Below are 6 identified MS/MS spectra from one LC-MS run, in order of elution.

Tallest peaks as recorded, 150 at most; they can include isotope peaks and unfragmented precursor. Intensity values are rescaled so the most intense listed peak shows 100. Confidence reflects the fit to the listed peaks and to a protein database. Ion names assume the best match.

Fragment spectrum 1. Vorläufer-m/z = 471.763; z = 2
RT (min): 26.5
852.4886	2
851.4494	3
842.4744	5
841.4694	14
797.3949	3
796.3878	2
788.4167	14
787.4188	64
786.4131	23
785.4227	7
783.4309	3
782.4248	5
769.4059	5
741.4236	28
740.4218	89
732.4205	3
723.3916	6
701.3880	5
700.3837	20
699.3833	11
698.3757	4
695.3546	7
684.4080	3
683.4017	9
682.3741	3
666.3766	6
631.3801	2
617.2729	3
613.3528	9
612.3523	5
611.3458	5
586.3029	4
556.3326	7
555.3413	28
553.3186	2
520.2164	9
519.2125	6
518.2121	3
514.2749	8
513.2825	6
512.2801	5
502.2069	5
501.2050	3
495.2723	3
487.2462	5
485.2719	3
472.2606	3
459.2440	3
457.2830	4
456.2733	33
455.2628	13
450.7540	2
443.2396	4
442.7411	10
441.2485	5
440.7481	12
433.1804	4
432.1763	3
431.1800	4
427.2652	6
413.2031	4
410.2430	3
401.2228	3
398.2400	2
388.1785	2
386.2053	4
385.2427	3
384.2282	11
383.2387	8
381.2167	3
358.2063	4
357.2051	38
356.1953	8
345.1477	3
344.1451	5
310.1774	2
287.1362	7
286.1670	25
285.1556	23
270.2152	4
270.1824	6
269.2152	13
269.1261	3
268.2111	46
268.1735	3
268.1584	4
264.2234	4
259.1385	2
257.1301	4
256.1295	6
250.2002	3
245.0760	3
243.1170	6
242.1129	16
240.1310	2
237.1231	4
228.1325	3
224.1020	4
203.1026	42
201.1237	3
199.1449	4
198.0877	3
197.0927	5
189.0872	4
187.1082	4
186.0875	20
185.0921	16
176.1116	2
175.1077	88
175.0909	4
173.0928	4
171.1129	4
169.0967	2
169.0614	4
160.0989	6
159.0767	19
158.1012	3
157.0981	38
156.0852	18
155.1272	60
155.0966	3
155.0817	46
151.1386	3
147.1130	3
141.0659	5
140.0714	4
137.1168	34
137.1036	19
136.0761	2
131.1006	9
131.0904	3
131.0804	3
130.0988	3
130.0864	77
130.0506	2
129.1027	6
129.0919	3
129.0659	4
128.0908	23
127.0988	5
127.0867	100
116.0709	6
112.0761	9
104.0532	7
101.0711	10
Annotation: y1 = 155.1272, y2 = 286.1670, y3 = 357.2051, y4 = 456.2733, y5 = 555.3413, y6 = 683.4017, y7 = 740.4218, y8 = 841.4694, b2 = 203.1026, b4 = 388.1785, b5 = 487.2462, y1-H2O = 137.1168, y2-H2O = 268.1584, y6-NH3 = 666.3766, y7-NH3 = 723.3916, b2-H2O = 185.0921, b3-H2O = 242.1129, a2 = 175.1077, int(TGQ-H2O) = 269.1261, int(VVA) = 270.1824, int(GQV) = 285.1556, int(TGQ) = 287.1362, int(TGQV) = 386.2053, int(QVVA) = 398.2400, int(VVAM) = 401.2228, imm Q = 101.0711, imm M = 104.0532, a2 13C = 176.1116, b3-H2O 13C = 243.1170, y3 13C = 358.2063, y6 13C = 684.4080, y7 13C = 741.4236, y8 13C = 842.4744
Rank 1: TTGQVVAMK[+8.0142]
Chance of being right: 99%
Modifications: a heavy SILAC label on K9
Matched intensity: 39%
Bonds covered: 8 of 8
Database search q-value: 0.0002
Protein match: Cyclin-dependent kinase 1 (CDK1, P06493)

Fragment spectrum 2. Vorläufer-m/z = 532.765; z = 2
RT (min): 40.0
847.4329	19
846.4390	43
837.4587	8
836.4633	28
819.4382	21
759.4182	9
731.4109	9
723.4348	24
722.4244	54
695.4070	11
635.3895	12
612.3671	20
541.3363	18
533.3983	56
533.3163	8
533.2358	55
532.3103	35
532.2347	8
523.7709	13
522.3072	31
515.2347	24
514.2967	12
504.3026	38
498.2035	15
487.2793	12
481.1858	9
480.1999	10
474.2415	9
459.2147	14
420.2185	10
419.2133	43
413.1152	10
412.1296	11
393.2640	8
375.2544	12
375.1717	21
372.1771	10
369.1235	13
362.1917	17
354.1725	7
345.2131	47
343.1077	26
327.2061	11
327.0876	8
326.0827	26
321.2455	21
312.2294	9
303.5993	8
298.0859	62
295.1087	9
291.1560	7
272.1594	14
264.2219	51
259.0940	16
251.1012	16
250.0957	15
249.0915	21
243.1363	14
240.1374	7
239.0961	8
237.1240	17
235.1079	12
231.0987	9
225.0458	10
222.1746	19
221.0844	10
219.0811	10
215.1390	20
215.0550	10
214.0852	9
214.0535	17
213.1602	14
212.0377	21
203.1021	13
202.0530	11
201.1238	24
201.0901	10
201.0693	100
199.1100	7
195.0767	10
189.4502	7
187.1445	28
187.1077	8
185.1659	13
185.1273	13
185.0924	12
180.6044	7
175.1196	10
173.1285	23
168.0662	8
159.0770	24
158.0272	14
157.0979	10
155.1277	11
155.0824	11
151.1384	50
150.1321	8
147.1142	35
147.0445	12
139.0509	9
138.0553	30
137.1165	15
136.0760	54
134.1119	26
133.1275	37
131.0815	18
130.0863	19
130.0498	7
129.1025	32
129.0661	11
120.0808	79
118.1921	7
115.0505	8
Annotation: y1 = 151.1384, y2 = 264.2219, y3 = 393.2640, y4 = 522.3072, y5 = 635.3895, y6 = 722.4244, y7 = 836.4633, b2 = 343.1077, y1-H2O = 133.1275, y1-NH3 = 134.1119, y3-H2O = 375.2544, y4-H2O = 504.3026, y7-NH3 = 819.4382, b2-NH3 = 326.0827, b3-H2O = 412.1296, b3-NH3 = 413.1152, a1 = 201.0693, int(LEE) = 372.1771, b2-NH3 13C = 327.0876
Rank 1: C[+125.0477]NSLEEIK[+4.0251]
Chance of being right: 90%
Protein match: Spectrin alpha chain, non-erythrocytic 1 (SPTAN1, Q13813)

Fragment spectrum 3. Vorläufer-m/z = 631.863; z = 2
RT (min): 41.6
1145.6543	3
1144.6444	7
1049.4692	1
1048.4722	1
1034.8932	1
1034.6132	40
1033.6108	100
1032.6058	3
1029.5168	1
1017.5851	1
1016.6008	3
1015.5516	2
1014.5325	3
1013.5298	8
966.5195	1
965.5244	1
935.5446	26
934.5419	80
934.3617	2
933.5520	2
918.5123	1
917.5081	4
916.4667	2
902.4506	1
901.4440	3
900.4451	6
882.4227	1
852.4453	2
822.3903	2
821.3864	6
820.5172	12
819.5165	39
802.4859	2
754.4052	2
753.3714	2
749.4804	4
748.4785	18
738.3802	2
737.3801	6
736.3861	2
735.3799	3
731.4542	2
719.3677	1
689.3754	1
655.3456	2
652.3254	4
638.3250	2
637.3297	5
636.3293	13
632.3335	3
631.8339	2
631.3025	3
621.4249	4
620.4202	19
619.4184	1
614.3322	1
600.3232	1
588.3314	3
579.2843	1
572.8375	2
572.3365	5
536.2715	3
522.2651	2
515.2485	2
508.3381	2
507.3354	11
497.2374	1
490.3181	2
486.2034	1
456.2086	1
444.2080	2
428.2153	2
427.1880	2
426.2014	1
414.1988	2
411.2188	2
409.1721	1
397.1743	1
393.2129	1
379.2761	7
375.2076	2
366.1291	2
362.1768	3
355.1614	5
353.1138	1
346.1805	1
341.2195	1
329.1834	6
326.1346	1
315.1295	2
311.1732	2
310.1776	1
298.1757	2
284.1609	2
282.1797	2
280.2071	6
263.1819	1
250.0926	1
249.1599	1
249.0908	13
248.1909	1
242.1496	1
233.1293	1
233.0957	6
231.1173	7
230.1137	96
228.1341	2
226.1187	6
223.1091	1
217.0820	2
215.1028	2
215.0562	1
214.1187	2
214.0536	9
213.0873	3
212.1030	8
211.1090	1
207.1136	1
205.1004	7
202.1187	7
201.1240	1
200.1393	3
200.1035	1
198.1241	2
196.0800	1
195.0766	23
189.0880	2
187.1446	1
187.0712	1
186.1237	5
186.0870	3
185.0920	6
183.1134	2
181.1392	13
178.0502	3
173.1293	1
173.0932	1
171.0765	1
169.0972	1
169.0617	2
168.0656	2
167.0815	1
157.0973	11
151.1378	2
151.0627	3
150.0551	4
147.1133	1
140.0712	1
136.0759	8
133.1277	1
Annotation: y1 = 181.1392, y2 = 280.2071, y3 = 379.2761, y4 = 507.3354, y5 = 620.4202, y6 = 748.4785, y7 = 819.5165, y8 = 934.5419, y9 = 1033.6108, b2 = 230.1137, b3 = 329.1834, b4 = 444.2080, b5 = 515.2485, y2-NH3 = 263.1819, y6-NH3 = 731.4542, y7-NH3 = 802.4859, y8-NH3 = 917.5081, y10-NH3 = 1144.6444, y10-H2O^2 = 572.3365, b2-H2O = 212.1030, b2-NH3 = 213.0873, b3-H2O = 311.1732, b4-H2O = 426.2014, b5-H2O = 497.2374, a2 = 202.1187, int(DA) = 187.0712, int(AQ) = 200.1035, int(QV-CO) = 200.1393, int(VD) = 215.1028, int(QV) = 228.1341, int(QL) = 242.1496, int(DAQ) = 315.1295, int(LQV) = 341.2195, int(QVDA) = 414.1988, int(DAQL) = 428.2153, b2 13C = 231.1173, y4 13C = 508.3381, y10-H2O^2 13C = 572.8375, y5 13C = 621.4249, y6 13C = 749.4804, y7 13C = 820.5172, y8-NH3 13C = 918.5123, y8 13C = 935.5446, y9 13C = 1034.6132, y10-NH3 13C = 1145.6543
Rank 1: TQVDAQLQVVR[+6.0201]
Chance of being right: 99%
Modifications: a heavy SILAC label on R11
Matched intensity: 65%
Bonds covered: 9 of 10
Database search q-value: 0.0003
Protein match: E3 ubiquitin-protein ligase BRE1A (RNF20, Q5VTR2)

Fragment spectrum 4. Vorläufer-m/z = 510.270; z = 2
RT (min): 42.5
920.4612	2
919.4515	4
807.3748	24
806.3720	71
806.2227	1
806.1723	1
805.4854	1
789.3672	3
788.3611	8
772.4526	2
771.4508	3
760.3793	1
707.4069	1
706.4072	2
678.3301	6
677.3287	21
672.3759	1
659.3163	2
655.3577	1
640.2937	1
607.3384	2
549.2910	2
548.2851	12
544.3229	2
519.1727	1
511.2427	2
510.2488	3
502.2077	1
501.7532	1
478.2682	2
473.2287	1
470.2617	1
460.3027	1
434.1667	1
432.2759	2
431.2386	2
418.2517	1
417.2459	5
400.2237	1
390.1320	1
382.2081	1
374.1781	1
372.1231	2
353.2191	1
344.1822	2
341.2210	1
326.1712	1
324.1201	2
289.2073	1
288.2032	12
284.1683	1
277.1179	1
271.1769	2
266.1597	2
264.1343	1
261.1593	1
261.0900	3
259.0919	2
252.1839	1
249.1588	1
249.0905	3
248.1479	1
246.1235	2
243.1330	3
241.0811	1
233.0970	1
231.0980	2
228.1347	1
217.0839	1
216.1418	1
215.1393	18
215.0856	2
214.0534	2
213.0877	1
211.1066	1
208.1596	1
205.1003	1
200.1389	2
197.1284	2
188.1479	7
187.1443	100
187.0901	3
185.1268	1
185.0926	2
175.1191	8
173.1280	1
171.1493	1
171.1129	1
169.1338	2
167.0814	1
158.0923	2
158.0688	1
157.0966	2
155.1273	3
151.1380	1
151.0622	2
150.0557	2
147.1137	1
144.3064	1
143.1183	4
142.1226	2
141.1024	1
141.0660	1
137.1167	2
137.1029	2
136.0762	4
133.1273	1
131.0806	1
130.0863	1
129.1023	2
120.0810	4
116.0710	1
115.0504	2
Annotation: y1 = 155.1273, y2 = 284.1683, y3 = 431.2386, y4 = 544.3229, y5 = 672.3759, y6 = 771.4508, b2 = 249.0905, y1-H2O = 137.1167, y2-H2O = 266.1597, y5-NH3 = 655.3577, b2-CH4SO = 185.0926, parent-CH4SO^2 = 478.2682, parent-NH3^2 = 501.7532, imm F = 120.0810, y6 13C = 772.4526
Rank 1: TM[+15.9949]VQLFEK[+8.0142]
Chance of being right: 90%
Modifications: oxidation on M2 and a heavy SILAC label on K8
Matched intensity: 7%
Bonds covered: 6 of 7
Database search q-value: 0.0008
Protein match: Signal recognition particle receptor subunit alpha (SRPRA, P08240)

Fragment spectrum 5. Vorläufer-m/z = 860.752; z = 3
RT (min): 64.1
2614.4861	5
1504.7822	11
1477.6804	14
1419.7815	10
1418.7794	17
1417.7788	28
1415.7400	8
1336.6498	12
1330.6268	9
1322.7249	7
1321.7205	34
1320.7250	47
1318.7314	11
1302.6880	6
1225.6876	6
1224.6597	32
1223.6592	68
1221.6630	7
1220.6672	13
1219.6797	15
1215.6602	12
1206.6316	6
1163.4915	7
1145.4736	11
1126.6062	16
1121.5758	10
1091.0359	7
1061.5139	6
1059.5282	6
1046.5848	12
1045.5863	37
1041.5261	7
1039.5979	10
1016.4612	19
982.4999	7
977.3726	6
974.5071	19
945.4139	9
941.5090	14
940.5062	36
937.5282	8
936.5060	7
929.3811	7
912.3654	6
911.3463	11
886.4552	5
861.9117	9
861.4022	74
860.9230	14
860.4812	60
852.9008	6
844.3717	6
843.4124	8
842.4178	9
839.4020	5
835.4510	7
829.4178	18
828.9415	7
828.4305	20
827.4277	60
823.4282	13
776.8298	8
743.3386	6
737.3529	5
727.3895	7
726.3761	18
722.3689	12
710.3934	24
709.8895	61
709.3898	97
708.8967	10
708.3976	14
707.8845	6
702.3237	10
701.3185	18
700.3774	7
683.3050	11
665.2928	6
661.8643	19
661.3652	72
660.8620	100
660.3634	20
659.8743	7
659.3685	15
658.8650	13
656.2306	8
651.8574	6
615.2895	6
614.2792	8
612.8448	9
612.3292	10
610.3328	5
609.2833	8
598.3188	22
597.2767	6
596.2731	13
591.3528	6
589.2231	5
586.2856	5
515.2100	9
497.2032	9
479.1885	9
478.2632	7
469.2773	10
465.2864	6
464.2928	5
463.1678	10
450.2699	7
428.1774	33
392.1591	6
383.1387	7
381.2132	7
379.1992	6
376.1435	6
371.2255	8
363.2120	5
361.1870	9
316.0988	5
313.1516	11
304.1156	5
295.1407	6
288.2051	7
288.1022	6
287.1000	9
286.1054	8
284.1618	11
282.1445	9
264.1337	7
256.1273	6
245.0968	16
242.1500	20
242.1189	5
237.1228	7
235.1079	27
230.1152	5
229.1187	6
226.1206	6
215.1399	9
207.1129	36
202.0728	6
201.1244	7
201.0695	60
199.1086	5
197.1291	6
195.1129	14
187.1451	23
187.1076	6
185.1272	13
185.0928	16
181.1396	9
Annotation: y1 = 185.1272, y2 = 242.1500, y4 = 469.2773, y5 = 598.3188, y6 = 726.3761, y7 = 827.4277, y8 = 940.5062, y9 = 1039.5979, y10 = 1126.6062, y11 = 1223.6592, y11^2 = 612.3292, y12 = 1320.7250, y12^2 = 660.8620, y13 = 1417.7788, y13^2 = 709.3898, y14 = 1504.7822, y19^2 = 982.4999, y21^2 = 1059.5282, b2 = 235.1079, b3 = 463.1678, b9 = 977.3726, y11-NH3 = 1206.6316, y12-H2O = 1302.6880, y12-H2O^2 = 651.8574, y13-H2O^2 = 700.3774, b11-H2O = 1145.4736, a2 = 207.1129, int(SP) = 185.0928, int(SV) = 187.1076, int(IT-CO) = 187.1451, int(PP) = 195.1129, int(IT-H2O) = 197.1291, int(IT) = 215.1399, int(TQ) = 230.1152, int(SPP-H2O) = 264.1337, int(SPP) = 282.1445, int(VSP) = 284.1618, int(TDS-H2O) = 286.1054, int(TDS) = 304.1156, int(PGGT) = 313.1516, int(SPPP) = 379.1992, int(VSPP) = 381.2132, int(C[+125.0477]PG) = 383.1387, int(PGGTD) = 428.1774, int(PPPSV) = 478.2632, int(PGGTDS) = 515.2100, int(PPPSVI) = 591.3528, y12^2 13C = 661.3652, y12^2 13C2 = 661.8643, y13^2 13C = 709.8895, y13^2 13C2 = 710.3934, y7 13C = 828.4305, y8 13C = 941.5090, y11 13C = 1224.6597, y12 13C = 1321.7205, y12 13C2 = 1322.7249, y13 13C = 1418.7794, y13 13C2 = 1419.7815
Rank 1: SFC[+125.0477]PGGTDSVSPPPSVITQENLGR[+10.0083]
Chance of being right: 90%
Protein match: (E3-independent) E2 ubiquitin-conjugating enzyme (UBE2O, Q9C0C9)

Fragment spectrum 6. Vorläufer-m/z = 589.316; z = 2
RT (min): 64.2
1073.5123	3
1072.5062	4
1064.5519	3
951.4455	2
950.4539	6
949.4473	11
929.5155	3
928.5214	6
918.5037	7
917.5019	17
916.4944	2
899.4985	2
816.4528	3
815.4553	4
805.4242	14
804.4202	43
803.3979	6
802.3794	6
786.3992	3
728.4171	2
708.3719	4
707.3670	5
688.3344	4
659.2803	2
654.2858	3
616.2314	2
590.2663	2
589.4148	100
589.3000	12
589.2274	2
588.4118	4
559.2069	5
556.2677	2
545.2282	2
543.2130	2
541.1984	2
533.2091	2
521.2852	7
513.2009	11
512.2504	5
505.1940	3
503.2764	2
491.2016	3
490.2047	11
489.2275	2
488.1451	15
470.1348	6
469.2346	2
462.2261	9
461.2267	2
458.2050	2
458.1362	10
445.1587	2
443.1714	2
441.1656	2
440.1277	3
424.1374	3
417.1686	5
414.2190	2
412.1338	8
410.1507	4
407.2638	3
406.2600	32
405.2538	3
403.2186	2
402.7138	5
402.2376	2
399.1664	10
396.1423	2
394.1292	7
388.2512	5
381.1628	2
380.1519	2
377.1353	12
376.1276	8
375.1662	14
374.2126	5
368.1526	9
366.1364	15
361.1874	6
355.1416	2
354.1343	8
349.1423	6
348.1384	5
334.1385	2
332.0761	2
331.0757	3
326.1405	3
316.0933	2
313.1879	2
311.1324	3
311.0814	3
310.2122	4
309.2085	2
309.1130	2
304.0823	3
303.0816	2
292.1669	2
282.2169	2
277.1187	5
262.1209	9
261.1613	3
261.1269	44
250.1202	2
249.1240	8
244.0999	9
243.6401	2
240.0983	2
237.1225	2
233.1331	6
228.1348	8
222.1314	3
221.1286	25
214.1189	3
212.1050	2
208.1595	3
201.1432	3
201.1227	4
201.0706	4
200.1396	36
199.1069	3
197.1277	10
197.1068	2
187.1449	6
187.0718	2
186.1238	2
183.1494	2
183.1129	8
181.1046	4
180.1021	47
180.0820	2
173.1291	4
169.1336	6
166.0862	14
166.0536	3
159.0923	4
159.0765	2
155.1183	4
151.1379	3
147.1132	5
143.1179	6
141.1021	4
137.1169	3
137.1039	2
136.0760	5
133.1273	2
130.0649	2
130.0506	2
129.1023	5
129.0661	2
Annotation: y1 = 151.1379, y2 = 208.1595, y3 = 309.2085, y4 = 406.2600, y5 = 521.2852, y6 = 707.3670, y7 = 804.4202, y7^2 = 402.7138, y8 = 917.5019, b2 = 261.1269, b3 = 374.2126, y1-H2O = 133.1273, y4-H2O = 388.2512, y5-H2O = 503.2764, y8-H2O = 899.4985, b2-CH4SO = 197.1277, b3-CH4SO = 310.2122, b4-CH4SO = 407.2638, b6-CH4SO = 708.3719, b7-CH4SO = 805.4242, a2 = 233.1331, int(PWD) = 399.1664, int(LPWD) = 512.2504, int(PWDPTG) = 654.2858, imm W = 159.0923, y7^2 13C = 403.2186, y8 13C = 918.5037
Rank 1: IM[+15.9949]LPWDPTGK[+4.0251]
Chance of being right: 99%
Modifications: oxidation on M2 and a SILAC label on K10
Matched intensity: 26%
Bonds covered: 8 of 9
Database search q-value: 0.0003
Protein match: Small ribosomal subunit protein uS3 (RPS3, P23396)

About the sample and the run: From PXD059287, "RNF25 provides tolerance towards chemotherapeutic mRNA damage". Material from Homo sapiens was analysed. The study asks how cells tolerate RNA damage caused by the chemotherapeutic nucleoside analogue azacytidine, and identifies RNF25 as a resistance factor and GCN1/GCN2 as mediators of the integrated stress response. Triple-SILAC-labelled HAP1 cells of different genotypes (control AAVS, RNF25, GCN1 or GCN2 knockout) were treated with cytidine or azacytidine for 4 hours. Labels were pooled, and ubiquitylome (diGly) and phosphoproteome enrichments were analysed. Recorded for this sample: strain: HAP1; material: cells; dose: 5 µM; time: 4 hours; extract: diGly (ubiquitin remnant) peptide enrichment. Proteolysis was carried out with trypsin. The measurements used Q Exactive Plus as the mass spectrometer and HCD for fragmentation.